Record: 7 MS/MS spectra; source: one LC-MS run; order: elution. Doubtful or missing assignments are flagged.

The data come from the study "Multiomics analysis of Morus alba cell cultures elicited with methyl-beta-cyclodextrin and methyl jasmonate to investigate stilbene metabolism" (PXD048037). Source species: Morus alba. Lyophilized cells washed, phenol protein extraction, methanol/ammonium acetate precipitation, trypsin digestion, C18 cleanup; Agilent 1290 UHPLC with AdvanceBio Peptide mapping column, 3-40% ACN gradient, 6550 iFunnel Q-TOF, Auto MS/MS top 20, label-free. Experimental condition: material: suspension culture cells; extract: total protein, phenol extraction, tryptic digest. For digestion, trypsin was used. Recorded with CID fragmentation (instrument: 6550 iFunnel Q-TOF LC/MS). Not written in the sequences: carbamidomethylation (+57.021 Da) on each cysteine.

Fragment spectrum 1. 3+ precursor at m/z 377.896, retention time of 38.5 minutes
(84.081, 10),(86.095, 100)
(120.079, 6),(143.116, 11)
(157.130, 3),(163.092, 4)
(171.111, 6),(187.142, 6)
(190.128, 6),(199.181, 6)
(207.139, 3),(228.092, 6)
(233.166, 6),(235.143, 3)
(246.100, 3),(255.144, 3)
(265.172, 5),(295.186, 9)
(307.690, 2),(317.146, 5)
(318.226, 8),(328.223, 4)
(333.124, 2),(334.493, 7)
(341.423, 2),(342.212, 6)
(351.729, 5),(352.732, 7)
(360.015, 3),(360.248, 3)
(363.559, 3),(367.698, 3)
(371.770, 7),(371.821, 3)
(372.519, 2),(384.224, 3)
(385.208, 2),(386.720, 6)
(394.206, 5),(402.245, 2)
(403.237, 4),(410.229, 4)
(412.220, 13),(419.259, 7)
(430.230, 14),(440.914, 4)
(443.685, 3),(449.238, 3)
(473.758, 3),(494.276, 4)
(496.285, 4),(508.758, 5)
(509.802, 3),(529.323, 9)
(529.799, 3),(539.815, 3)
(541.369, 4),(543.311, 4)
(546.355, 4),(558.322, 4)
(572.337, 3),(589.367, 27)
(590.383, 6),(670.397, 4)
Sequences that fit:
#1 LGSTAIGLKTK[Carbamyl], 0.85
Formula: C49H90N14O16
Monoisotopic mass: 1130.6659 Da
Bonds covered: 5 of 10
Fragment ions:
y3	419.259
y5	589.367
y5^2+	295.186
y6^2+	351.729
y10^2+	509.802
b2	171.111
b5	430.230
b6	543.311
y5-17	572.337
b5-18	412.220
a2	143.116
internal GSTA	317.146
immonium K-17	84.081
immonium L/I	86.095

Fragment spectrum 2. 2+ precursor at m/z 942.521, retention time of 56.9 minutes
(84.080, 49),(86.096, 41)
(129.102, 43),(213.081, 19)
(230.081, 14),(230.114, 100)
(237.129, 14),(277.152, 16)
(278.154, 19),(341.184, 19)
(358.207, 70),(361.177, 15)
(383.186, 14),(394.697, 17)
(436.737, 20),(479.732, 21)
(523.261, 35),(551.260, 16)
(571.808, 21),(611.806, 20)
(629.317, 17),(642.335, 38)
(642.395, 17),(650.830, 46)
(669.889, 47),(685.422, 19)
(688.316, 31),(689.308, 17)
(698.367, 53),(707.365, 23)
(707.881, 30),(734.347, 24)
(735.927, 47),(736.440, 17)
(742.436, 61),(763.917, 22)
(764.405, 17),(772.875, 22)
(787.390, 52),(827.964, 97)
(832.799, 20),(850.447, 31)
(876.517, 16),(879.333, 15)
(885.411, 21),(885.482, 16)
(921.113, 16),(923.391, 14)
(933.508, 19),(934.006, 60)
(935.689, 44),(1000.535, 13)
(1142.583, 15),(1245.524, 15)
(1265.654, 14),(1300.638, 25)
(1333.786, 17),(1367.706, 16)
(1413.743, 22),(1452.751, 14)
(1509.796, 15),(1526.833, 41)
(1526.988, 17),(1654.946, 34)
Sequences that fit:
#1 ALNDHHVLLEGTLLKPN, 0.99
Formula: C84H138N24O25
Monoisotopic mass: 1883.0265 Da
Bonds covered: 11 of 16
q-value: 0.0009
Fragment ions:
y2	230.114
y3	358.207
y6	685.422
y7	742.436
y12	1333.786
y13^2+	735.927
y15^2+	850.447
b5	551.260
b6	688.316
b7	787.390
b10	1142.583
b10^2+	571.808
b12^2+	650.830
b13	1413.743
b13^2+	707.365
b14	1526.833
b14^2+	763.917
b15	1654.946
b15^2+	827.964
y3-17	341.184
b12-17^2+	642.335
b13-18^2+	698.367
b14-17	1509.796
a5	523.261
precursor-18^2+	933.508
precursor-17^2+	934.006
immonium K-17	84.080
immonium L/I	86.096

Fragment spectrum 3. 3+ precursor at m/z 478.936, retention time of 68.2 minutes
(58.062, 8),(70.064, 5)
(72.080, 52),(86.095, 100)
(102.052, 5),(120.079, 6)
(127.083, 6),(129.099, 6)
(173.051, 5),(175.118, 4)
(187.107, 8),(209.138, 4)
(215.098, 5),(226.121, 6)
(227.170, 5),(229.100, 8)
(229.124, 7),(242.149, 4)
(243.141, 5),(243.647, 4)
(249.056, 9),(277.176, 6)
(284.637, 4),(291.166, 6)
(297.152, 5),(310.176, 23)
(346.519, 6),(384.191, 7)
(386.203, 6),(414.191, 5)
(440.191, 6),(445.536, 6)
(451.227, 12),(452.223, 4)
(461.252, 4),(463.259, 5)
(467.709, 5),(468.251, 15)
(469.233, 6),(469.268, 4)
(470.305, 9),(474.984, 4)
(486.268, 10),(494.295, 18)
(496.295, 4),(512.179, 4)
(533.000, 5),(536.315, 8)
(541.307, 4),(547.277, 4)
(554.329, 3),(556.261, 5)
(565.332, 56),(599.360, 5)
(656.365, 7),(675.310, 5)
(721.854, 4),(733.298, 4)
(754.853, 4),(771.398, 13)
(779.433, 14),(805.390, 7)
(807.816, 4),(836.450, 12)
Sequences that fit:
#1 K[Carbamyl]GGLSIGDVAAIYK, 0.50
#2 [Carbamyl]-KGGLSIGDVAAIYK, 0.15
Fragment ions for the leading candidate:
y2	310.176
y4	494.295
y5	565.332
y7	779.433
y8	836.450
b5	486.268
b6	599.360
b7	656.365
b8	771.398
b8^2+	386.203
b5-18	468.251
b5-17	469.233
internal VAA	242.149
immonium V	72.080
immonium L/I	86.095

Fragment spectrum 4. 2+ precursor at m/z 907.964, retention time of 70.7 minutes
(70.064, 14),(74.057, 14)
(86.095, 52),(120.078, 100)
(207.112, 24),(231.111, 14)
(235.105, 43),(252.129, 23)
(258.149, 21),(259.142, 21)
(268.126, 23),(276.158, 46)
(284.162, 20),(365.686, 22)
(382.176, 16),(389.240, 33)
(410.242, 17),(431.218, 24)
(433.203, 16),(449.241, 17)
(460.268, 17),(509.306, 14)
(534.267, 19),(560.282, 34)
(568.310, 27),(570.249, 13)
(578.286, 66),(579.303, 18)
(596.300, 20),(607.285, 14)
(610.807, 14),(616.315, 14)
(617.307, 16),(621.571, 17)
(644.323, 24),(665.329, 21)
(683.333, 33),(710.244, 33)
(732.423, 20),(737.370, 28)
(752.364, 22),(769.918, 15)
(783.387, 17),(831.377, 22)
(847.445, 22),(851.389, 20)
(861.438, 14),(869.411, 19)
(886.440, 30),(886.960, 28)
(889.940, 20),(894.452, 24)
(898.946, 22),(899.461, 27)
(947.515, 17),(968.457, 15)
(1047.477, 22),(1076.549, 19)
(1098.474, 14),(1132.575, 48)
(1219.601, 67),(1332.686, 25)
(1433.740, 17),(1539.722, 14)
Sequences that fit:
#1 SFFTLSGEVDTK[Carbamyl]AIEK, 0.90
Formula: C81H127N19O28
Monoisotopic mass: 1813.9098 Da
Bonds covered: 11 of 15
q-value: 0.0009
Fragment ions:
y2	276.158
y3	389.240
y4	460.268
y6	732.423
y7	847.445
y10	1132.575
y11	1219.601
y12	1332.686
y13	1433.740
b2	235.105
b3	382.176
b5	596.300
b6	683.333
b8	869.411
b9	968.457
y2-18	258.149
b5-18	578.286
b6-18	665.329
b8-18	851.389
a2	207.112
a5	568.310
precursor-18^2+	898.946
precursor-17^2+	899.461
immonium L/I	86.095
immonium F	120.078

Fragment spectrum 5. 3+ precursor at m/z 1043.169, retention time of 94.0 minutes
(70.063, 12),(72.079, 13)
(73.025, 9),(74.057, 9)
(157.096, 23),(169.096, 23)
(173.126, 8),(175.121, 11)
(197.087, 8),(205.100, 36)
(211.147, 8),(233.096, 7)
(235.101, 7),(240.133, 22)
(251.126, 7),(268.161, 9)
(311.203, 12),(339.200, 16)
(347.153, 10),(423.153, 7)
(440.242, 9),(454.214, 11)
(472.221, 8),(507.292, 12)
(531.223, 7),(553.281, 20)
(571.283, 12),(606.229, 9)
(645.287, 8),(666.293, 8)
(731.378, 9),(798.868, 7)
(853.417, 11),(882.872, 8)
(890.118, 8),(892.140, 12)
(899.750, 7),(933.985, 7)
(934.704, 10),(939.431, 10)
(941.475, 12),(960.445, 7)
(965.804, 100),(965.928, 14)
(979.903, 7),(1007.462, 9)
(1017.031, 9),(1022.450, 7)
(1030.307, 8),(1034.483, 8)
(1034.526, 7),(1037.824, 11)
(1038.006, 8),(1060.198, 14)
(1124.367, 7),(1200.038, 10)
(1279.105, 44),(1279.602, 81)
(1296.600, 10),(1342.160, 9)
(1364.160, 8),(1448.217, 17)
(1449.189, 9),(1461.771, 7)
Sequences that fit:
#1 TMPAAVPAVVFLSGGQSEEEATLNLNAMNK with a potassium ion in place of a proton (+37.956 Da); the site is not settled, 0.35
Fragment ions:
y18^2+	965.928
y19^2+	1022.450
y24^2+	1279.105
y26^2+	1364.160
y28^2+	1448.217
y28^3+	965.804
b2	233.096
b5	472.221
b6	571.283
b5-18	454.214
b6-18	553.281
a2	205.100
internal PAA	240.133
internal PAAV	339.200
internal PAAVPA	507.292
immonium P	70.063
immonium V	72.079
y24^2+ M+1	1279.602

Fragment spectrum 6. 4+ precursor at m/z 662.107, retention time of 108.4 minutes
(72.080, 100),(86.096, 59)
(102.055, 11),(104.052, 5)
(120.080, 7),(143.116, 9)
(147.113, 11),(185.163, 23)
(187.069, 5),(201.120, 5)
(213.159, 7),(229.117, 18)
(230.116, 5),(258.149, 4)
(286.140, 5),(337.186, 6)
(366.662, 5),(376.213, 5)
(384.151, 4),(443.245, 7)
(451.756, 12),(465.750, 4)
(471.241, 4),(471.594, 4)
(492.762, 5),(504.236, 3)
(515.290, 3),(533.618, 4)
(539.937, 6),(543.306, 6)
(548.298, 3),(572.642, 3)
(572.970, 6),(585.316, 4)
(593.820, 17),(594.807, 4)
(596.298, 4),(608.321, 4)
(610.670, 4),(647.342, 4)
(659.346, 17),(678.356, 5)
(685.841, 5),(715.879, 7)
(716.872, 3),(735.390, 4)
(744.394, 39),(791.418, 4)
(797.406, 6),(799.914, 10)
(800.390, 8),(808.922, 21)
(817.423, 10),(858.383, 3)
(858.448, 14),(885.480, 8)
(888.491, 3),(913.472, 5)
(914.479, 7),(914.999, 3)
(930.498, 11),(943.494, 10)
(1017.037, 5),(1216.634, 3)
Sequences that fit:
#1 VINDK[Carbamyl]FGIVEGLMTTVHSITATQK, 0.80
#2 [Carbamyl]-VINDKFGIVEGLMTTVHSITATQK, 0.05
Fragment ions for the leading candidate:
y1	147.113
y3	376.213
y5	548.298
y8	885.480
y8^2+	443.245
y10^2+	543.306
y11^2+	593.820
y12^2+	659.346
y13^2+	715.879
y14^2+	744.394
y15^2+	808.922
y16^2+	858.448
y16^3+	572.642
y17^2+	914.999
y18^2+	943.494
y19^2+	1017.037
y19^3+	678.356
y20^3+	735.390
b2	213.159
b7	817.423
b8	930.498
b8^2+	465.750
b9^2+	515.290
b11^2+	608.321
y2-17	258.149
y11-17^2+	585.316
y15-18^2+	799.914
b5-17	596.298
b7-17	800.390
b8-17	913.472
a2	185.163
internal EG	187.069
internal TV	201.120
internal VE	229.117
internal VEG	286.140
immonium V	72.080
immonium L/I	86.096
immonium E	102.055
immonium M	104.052
immonium F	120.080

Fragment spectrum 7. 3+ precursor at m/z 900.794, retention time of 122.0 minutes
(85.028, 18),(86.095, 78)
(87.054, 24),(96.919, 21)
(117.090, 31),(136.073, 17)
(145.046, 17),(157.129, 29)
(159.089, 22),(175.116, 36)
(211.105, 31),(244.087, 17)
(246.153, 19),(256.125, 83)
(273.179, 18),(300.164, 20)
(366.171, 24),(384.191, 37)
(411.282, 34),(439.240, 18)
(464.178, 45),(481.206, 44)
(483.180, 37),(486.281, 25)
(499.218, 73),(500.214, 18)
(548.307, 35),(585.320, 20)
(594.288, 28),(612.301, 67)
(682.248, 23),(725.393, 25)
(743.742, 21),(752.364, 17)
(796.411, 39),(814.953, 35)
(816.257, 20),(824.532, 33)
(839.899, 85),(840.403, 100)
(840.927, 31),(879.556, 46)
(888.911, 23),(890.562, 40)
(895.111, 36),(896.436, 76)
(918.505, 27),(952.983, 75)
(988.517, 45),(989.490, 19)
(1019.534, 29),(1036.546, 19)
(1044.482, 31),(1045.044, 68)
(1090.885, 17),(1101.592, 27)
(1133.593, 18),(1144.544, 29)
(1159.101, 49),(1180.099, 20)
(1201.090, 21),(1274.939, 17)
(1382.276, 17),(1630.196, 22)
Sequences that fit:
#1 [Formyl]-NLQDIIAILGMDELSEDDKLTVAR, 0.35
Fragment ions:
y1	175.116
y2	246.153
y10	1133.593
y15^2+	839.899
y16^2+	896.436
y17^2+	952.983
y18^2+	988.517
y19^2+	1045.044
y20^2+	1101.592
y21^2+	1159.101
b2	256.125
b3	384.191
b4	499.218
b5	612.301
b6	725.393
b7	796.411
y19-17^2+	1036.546
b3-18	366.171
b4-18	481.206
b5-18	594.288
precursor-17^3+	895.111
immonium L/I	86.095
immonium N	87.054
y15^2+ M+1	840.403